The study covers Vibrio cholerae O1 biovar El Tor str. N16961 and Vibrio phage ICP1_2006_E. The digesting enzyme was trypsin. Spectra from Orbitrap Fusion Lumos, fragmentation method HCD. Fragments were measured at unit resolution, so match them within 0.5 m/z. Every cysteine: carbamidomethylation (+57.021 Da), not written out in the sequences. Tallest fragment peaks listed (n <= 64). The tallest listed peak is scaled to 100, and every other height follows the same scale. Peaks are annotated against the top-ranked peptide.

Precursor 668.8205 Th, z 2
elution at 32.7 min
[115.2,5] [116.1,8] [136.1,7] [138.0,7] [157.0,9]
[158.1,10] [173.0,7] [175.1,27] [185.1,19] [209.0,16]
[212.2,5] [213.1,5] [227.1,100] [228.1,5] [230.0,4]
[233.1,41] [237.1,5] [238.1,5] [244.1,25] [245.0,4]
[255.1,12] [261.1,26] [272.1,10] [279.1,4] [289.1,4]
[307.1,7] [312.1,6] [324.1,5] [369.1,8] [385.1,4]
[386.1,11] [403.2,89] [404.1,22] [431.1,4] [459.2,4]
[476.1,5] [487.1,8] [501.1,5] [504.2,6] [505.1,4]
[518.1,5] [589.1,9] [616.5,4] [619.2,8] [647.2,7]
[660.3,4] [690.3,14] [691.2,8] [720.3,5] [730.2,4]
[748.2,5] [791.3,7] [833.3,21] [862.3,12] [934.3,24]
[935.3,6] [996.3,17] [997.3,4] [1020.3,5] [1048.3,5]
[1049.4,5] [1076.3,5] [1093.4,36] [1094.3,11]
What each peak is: 175.1 is y1, 289.1 is y2, 403.2 is y4, 518.1 is y5, 589.1 is y6, 690.3 is y7, 833.3 is y8, 996.3 is y9, 1093.4 is y10, 244.1 is b2, 504.2 is b4, 647.2 is b5, 748.2 is b6, 934.3 is b8, 1048.3 is b10, 157.0 is y1-H2O, 158.1 is y1-NH3, 272.1 is y2-NH3, 385.1 is y4-H2O, 386.1 is y4-NH3, 501.1 is y5-NH3, 1076.3 is y10-NH3, 227.1 is b2-NH3, 324.1 is b3-NH3, 487.1 is b4-NH3, 730.2 is b6-H2O, 476.1 is a4, 619.2 is a5, 720.3 is a6, 791.3 is a7, 136.1 is Y immonium, 404.1 is y4 isotope, 691.2 is y7 isotope, 935.3 is b8 isotope, 997.3 is y9 isotope, 1094.3 is y10 isotope
Peptide: SRPYE(+14.02)TADGGNR 0.90
Molecular formula: C54H85N19O21 | Theoretical neutral mass: 1335.6167 Da | Intensity explained: 69% | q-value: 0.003 | From protein: Uncharacterized protein ORF127 (ORF127, F1D1F0) | Residues: 170-181 | Precursor neutral mass: 1335.626 Da